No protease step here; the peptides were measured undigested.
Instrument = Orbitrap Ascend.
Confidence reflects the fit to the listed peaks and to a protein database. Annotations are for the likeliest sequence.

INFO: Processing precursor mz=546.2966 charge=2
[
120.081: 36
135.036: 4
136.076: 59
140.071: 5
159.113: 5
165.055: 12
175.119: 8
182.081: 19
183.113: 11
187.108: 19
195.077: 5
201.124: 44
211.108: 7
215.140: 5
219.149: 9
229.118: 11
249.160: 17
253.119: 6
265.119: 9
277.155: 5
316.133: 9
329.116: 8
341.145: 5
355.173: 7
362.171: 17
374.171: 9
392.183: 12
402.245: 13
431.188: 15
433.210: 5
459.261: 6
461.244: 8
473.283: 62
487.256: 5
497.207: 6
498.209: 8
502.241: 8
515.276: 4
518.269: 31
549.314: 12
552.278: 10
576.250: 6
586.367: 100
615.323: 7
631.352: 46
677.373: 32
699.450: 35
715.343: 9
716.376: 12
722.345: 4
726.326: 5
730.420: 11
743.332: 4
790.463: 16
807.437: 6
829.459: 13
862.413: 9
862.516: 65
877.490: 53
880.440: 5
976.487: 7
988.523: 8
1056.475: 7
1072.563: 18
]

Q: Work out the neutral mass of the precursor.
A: The m/z less the proton mass (1.00728), all multiplied by 2, is 1090.579 Da.

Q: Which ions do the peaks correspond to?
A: y1 +R (175.119) | y5 (518.269) | y7 +VI (730.420) | y8 +F (877.490) | b3 +DVF (362.171) | b4 +V (461.244) | b6 +IG (631.352) | a2 (187.108) | imm(F) (120.081)

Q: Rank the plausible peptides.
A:
1. DVFVIGATNR, probability 99%
Apparently also in the isolation window: EVYIIAVQR (2+, m/z 545.82): b2 (229.118) | b3 (392.183) | y3 (402.245) | y4 (473.283) | y5 (586.367) | y6 (699.450) | y7 (862.516)